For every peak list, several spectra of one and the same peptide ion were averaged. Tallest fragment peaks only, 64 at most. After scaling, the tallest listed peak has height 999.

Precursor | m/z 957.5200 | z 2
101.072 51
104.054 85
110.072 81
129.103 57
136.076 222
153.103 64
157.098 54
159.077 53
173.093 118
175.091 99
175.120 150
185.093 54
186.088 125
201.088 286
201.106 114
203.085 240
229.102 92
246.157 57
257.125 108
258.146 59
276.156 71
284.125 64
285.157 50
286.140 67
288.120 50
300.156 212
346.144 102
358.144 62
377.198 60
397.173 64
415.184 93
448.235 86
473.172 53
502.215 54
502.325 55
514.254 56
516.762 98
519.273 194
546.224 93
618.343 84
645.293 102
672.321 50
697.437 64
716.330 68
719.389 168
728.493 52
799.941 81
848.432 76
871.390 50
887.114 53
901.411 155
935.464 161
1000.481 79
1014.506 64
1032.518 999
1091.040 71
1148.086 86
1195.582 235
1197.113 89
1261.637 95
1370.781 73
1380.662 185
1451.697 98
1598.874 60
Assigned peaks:
276.156: y2
502.325: y4
728.493: y6
1370.781: y12
1598.874: y14
799.941: y14++
203.085: b2
129.103: y1-H2O
258.146: y2-H2O
175.091: a2
104.054: M immonium
Proposed peptides:
- MALPMEDDALVLLLIEK - fairly confident
Mods: none
Molecular formula: C86H148N18O26S2
Calculated monoisotopic mass: 1913.0254 Da
Cleavages seen: 6 of 16

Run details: The sample derives from Escherichia coli. Fragmentation = HCD.